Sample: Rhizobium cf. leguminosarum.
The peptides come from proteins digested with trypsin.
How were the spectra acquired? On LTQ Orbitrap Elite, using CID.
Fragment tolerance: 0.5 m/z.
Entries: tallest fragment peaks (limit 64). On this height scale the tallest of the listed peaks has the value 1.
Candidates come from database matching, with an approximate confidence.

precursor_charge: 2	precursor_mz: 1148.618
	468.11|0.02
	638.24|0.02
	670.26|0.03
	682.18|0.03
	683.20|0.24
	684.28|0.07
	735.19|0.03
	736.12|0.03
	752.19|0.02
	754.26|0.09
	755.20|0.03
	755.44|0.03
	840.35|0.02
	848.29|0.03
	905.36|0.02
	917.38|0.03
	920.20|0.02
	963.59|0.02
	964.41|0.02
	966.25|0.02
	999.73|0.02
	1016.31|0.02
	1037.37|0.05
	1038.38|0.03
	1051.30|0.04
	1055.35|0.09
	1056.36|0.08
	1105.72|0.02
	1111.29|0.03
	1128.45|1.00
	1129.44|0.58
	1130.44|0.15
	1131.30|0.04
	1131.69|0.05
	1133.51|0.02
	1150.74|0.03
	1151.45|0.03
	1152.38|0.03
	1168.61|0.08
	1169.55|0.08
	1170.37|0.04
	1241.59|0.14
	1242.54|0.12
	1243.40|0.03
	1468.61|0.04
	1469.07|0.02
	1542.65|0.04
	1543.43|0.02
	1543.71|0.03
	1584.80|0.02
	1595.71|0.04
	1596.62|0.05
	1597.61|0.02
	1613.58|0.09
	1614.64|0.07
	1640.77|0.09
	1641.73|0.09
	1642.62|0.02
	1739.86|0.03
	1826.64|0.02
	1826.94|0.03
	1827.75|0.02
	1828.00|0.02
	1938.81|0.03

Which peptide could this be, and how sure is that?
ALDAVSVGDNLLPNYAPLNALR (prob. 0.99)

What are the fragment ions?
- 638.24: b7-H2O
- 683.20: y6
- 684.28: y6 M+1
- 754.26: y7
- 755.20: y7 M+1
- 917.38: y8
- 963.59: y18^2
- 1037.37: b11-H2O
- 1055.35: b11
- 1128.45: y10
- 1129.44: y10 M+1
- 1151.45: b12-NH3
- 1168.61: b12
- 1241.59: y11
- 1242.54: y11 M+1
- 1468.61: y13
- 1542.65: b15
- 1595.71: b16-H2O
- 1596.62: b16-NH3
- 1597.61: b16-NH3 M+1
- 1613.58: b16
- 1614.64: b16 M+1
- 1640.77: y15
- 1641.73: y15 M+1
- 1739.86: y16
- 1826.94: y17
- 1827.75: y17 M+1

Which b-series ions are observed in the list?
b11, b12, b15 and b16.